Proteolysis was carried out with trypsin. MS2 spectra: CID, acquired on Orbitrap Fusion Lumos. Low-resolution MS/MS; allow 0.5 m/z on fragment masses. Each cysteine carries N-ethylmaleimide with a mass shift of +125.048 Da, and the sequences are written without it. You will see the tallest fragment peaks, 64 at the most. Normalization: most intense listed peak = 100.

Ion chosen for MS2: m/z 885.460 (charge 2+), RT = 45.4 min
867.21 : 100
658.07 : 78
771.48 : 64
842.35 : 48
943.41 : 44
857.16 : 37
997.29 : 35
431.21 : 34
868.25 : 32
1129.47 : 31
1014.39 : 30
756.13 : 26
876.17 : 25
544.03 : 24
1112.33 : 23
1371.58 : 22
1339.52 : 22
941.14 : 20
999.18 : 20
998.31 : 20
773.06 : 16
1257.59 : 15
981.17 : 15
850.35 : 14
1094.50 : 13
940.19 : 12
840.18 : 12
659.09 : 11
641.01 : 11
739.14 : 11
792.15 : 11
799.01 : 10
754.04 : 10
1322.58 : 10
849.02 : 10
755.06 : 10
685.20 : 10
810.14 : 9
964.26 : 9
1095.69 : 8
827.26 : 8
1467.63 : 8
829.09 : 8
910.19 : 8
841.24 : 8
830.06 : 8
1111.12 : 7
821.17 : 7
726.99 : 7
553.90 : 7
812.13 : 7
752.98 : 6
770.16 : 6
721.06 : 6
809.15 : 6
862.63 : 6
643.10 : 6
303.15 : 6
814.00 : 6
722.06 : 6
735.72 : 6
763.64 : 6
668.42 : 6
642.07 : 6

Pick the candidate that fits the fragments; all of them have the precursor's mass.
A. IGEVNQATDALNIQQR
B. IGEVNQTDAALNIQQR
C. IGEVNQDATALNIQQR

C - IGEVNQDATALNIQQR. Matches among the b and y ions: 16 for A, 17 for B and 20 for C.

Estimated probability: 0.99
Explained peaks:
m/z 658.07: y5
m/z 771.48: y6
m/z 842.35: y7
m/z 943.41: y8
m/z 431.21: y3
m/z 1129.47: y10
m/z 1014.39: y9
m/z 756.13: b7
m/z 876.17: p-H2O++
m/z 544.03: y4
m/z 1112.33: b11
m/z 1371.58: y12
m/z 1339.52: b13
m/z 999.18: b10
m/z 1257.59: y11
m/z 1094.50: b11-H2O
m/z 659.09: y5 iso1
m/z 641.01: b6
m/z 739.14: b7-NH3
m/z 1322.58: b13-NH3
m/z 810.14: b8-NH3
m/z 1095.69: b11-H2O iso1
m/z 827.26: b8
m/z 1467.63: b14
m/z 829.09: y15++
m/z 910.19: b9-H2O
m/z 726.99: y13-H2O++
m/z 809.15: b8-H2O
m/z 303.15: y2
m/z 735.72: y13++
m/z 642.07: b6 iso1